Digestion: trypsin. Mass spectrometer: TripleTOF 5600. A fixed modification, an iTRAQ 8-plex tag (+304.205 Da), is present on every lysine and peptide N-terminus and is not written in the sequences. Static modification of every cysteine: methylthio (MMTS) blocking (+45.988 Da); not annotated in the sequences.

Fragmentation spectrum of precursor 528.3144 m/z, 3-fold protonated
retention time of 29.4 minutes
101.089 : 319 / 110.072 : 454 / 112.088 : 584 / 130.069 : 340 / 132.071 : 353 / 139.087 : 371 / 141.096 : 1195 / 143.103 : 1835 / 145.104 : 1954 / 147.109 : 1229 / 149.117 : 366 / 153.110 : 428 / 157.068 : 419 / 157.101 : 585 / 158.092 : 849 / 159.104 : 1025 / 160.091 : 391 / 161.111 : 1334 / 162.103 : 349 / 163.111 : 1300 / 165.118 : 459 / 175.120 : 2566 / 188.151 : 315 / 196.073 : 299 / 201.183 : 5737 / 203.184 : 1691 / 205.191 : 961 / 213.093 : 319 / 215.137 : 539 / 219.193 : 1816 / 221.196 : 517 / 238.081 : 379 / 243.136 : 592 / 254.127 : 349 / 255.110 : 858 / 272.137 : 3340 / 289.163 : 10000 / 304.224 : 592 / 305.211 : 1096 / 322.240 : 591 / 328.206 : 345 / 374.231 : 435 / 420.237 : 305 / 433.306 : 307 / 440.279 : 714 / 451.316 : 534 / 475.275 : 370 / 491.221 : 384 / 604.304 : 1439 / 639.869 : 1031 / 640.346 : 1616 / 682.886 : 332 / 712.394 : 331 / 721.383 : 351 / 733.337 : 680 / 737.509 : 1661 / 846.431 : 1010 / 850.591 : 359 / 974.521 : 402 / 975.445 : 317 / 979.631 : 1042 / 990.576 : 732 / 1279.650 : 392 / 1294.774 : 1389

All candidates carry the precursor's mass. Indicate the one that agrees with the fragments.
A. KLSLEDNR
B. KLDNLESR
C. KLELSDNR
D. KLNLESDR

C, peptide KLELSDNR. Matching the b and y ions to the spectrum gives 7 for A, 5 for B, 10 for C and 5 for D.

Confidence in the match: 0.99
Peak identities:
ion	m/z
y2	289.163
y2-NH3	272.137
y1	175.120
b1	737.509
y5	604.304
b6	1294.774
intact tag	305.211
b3	979.631
y7	846.431
y1-NH3	158.092
y6	733.337
y4	491.221
b2	850.591